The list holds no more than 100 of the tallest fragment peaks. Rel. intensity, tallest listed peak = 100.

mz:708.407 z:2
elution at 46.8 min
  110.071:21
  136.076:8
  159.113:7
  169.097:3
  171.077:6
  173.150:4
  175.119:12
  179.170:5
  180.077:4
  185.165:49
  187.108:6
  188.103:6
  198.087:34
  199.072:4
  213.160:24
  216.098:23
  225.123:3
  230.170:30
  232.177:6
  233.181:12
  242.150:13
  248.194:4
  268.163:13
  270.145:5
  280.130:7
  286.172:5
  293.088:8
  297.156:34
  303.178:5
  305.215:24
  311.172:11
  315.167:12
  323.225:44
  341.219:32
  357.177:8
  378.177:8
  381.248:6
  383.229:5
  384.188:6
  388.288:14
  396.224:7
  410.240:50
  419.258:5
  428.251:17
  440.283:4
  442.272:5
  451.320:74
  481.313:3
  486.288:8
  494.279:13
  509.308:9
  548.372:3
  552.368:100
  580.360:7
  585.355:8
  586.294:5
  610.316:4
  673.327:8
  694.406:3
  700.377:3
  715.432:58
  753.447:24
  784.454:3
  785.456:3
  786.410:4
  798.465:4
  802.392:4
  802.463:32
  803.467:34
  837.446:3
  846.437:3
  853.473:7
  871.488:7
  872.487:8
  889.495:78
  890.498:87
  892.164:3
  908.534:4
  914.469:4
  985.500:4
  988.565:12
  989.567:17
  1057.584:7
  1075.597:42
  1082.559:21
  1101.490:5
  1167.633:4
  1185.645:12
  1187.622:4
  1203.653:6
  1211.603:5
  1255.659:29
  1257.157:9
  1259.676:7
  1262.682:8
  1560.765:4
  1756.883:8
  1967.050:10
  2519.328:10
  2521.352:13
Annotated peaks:
  451.320 y1
  552.368 y2
  715.432 y3
  802.463 y4
  889.495 y5
  988.565 y6
  1075.597 y7
  1203.653 y8
  213.160 b2
  341.219 b3
  428.251 b4
  784.454 y4-H2O
  871.488 y5-H2O
  1057.584 y7-H2O
  1185.645 y8-H2O
  410.240 b4-H2O
  509.308 b5-H2O
  846.437 b8-H2O
  185.165 a2
  159.113 internal SV-CO
  169.097 internal SV-H2O
  187.108 internal SV
  188.103 internal QS-CO
  198.087 internal QS-H2O
  216.098 internal QS
  242.150 internal IQ
  297.156 internal QSV-H2O
  315.167 internal QSV
  136.076 Imm-Y
  305.215 whole tag
  785.456 y4-H2O isotope
  872.487 y5-H2O isotope
  890.498 y5 isotope
Best hit: VIQSVSSYTK[TMTpro] [99%]
Intensity explained: 60%; Cleavages seen: 8 of 9; Protein: Auxilin (Dnajc6, A0A8I6AMT9); Location: 107-116; Protein's organism: Rattus norvegicus

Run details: Sampled organism(s): Rattus norvegicus. Sample conditions: material: hippocampus; time: young adult (8 weeks old at start); tmt mix: ethanol gavage and water gavage rats; fraction: 4. The protein sample was treated with trypsin for digestion. Tandem mass spectra were obtained on Q Exactive HF.